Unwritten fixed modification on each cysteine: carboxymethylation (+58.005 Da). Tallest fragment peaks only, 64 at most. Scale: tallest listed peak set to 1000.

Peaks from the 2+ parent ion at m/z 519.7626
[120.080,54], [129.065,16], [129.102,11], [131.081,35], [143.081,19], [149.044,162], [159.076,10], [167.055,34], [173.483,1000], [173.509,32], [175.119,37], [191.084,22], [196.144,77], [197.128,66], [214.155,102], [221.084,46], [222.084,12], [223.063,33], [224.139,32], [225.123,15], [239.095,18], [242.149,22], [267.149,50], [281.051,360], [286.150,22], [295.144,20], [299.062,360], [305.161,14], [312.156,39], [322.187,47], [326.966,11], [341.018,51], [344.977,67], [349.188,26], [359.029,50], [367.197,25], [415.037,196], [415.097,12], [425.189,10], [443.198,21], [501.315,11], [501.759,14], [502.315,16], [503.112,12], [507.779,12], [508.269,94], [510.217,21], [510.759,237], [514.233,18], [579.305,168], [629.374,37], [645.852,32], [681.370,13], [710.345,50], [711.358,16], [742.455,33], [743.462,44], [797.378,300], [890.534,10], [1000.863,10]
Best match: QISMAWFR
Certainty: 0.99
Other possibilities: none close
PTMs: none
Chemical formula: C48H71N13O11S
Theoretical neutral mass: 1037.5117 Da
Matched intensity: 29%
Cleavages seen: 6 of 7
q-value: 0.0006
Residues whose order the peaks leave open: Q1-I2
Fragment matches:
ion	m/z
y1	175.119
y2	322.187
y3	508.269
y4	579.305
y5	710.345
y6	797.378
b2	242.149
y2-NH3	305.161
b2-H2O	224.139
b2-NH3	225.123
b3-NH3	312.156
b4-NH3	443.198
b5-NH3	514.233
a2	214.155
prec-H2O++	510.759
immonium F	120.080

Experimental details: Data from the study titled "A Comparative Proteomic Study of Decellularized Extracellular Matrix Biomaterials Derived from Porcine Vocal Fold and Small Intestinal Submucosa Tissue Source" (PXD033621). Material from Sus scrofa was analysed. Recorded for this sample: material: vocal fold; treatment: native (not decellularized). The peptides come from proteins digested with trypsin. Mass spectrometer: Orbitrap Fusion.